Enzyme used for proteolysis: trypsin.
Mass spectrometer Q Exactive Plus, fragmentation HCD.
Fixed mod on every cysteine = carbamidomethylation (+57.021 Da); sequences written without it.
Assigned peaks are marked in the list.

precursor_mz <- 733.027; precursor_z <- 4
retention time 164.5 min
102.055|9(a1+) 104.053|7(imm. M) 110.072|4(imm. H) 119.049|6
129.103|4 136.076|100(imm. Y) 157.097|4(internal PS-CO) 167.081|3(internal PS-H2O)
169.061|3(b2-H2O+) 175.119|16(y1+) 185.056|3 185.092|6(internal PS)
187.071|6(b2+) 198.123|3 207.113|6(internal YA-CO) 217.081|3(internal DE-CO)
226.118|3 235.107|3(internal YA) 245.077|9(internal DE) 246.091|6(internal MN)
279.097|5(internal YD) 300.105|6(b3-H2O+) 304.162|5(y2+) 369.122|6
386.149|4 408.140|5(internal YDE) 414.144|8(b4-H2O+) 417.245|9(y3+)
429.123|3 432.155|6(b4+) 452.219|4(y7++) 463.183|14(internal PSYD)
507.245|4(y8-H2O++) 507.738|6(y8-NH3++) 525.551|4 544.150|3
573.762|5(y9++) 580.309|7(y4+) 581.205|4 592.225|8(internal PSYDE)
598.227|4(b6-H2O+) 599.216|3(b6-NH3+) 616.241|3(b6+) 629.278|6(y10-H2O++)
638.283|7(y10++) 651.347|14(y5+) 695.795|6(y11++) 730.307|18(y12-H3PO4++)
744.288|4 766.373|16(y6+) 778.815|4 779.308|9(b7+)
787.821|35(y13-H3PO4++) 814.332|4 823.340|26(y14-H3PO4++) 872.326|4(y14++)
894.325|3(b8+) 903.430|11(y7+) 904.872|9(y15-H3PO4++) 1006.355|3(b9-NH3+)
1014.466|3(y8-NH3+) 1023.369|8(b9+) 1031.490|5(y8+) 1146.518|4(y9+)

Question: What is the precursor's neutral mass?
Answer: Neutral mass = 4 × (m/z − 1.00728) = 2928.079 Da.

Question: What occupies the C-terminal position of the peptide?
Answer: Arginine, symbol R.

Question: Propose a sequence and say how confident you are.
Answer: EGMNPSYDEYADS(ph)DEDQHDAYLER
Estimated probability: 99%
Not ruled out: none

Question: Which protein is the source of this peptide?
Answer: FACT complex subunit SSRP1 (SSRP1, Q08945), residues 432 to 455.

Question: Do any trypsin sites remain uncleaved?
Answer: Missed cleavages: none.

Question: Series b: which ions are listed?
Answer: b2, b4, b6, b7, b8 and b9.